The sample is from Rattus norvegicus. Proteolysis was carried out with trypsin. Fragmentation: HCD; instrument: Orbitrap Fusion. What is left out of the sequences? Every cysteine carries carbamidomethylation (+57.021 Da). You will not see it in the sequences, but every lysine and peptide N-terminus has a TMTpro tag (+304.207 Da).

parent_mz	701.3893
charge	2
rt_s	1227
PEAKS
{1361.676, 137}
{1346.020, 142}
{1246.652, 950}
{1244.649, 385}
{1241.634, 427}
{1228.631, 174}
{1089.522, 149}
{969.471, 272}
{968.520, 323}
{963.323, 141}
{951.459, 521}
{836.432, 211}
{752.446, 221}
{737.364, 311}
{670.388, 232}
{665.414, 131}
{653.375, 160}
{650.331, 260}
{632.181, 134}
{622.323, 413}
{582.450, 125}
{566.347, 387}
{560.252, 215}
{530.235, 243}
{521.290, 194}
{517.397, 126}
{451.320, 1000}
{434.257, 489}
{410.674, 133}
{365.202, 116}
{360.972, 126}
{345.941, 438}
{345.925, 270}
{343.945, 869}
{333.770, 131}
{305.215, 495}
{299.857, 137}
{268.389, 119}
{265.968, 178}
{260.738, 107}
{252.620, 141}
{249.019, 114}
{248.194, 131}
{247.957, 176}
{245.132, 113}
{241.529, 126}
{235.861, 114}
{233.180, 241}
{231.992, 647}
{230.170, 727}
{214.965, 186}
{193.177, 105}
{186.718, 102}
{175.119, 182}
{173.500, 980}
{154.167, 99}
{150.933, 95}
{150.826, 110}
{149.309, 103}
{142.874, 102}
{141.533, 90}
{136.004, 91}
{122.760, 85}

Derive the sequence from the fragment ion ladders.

The 2+ precursor ion, m/z 701.3893, has neutral mass 1400.764 Da.

y ladder as read from the C-terminus, with water plus a proton (19.018) as the base:
y1 451.320: +432.302 = K(+304.21)
y2 566.347: +115.027 = D
y3 665.414: +99.067 = V
y4 752.446: +87.032 = S
y6 968.520: +216.074 = tentatively D + T, or E + S, order unknown
From the last y ion up to MH+: 433.25 = E with the terminal +304.21

Start at 1.007 (a proton) and follow the b series from the N-terminus:
b1 434.257: +433.250 = E with the terminal +304.21
b2 521.290: +87.033 = S
b3 650.331: +129.041 = E
b4 737.364: +87.033 = S
b5 836.432: +99.068 = V
b6 951.459: +115.027 = D
Beyond the last b ion, up to the whole peptide (MH+, less water): 432.30 = K(+304.21)

The match is ESESVDK (calculated mass 1400.764 Da).

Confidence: firm, 99%
Peak assignments:
  305.215 whole tag
  434.257 b1
  451.320 y1
  521.290 b2
  566.347 y2
  650.331 b3
  665.414 y3
  737.364 b4
  752.446 y4
  836.432 b5
  951.459 b6
  968.520 y6